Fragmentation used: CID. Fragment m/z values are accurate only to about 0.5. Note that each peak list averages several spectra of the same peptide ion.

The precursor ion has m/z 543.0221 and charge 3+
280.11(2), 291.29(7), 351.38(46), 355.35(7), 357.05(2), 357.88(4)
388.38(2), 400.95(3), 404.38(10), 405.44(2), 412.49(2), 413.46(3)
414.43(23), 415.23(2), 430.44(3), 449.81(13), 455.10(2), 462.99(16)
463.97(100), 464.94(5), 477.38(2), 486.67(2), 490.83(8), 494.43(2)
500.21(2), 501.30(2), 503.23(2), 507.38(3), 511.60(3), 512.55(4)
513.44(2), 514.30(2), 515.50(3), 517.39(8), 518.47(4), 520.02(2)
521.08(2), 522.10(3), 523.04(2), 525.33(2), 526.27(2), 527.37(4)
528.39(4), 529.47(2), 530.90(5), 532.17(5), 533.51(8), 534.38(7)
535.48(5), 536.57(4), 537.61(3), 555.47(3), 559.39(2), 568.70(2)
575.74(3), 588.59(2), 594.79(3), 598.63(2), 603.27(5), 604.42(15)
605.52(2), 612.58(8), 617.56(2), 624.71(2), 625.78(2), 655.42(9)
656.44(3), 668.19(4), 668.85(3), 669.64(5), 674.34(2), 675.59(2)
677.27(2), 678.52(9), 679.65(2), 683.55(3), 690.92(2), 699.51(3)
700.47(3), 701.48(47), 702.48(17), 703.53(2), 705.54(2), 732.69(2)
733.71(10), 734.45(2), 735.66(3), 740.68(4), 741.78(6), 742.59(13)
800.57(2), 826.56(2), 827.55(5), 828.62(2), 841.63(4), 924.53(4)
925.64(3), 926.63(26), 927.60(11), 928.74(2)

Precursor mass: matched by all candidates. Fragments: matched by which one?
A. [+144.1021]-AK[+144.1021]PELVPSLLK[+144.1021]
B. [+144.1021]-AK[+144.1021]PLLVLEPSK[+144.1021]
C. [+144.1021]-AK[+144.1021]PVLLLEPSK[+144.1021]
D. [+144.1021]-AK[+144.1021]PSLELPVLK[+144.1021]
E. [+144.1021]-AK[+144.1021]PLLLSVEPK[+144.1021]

A.

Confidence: 99%
Fragment assignments:
y1: 291.29
y5²⁺: 351.38
y2: 404.38
y2 isotope: 405.44
b5²⁺: 414.43
b6²⁺: 463.97
y3: 517.39
y4: 604.42
y4 isotope: 605.52
y5: 701.48
y5 isotope: 702.48
y6: 800.57
b5: 827.55
b5 isotope: 828.62
b6: 926.63
b6 isotope: 927.60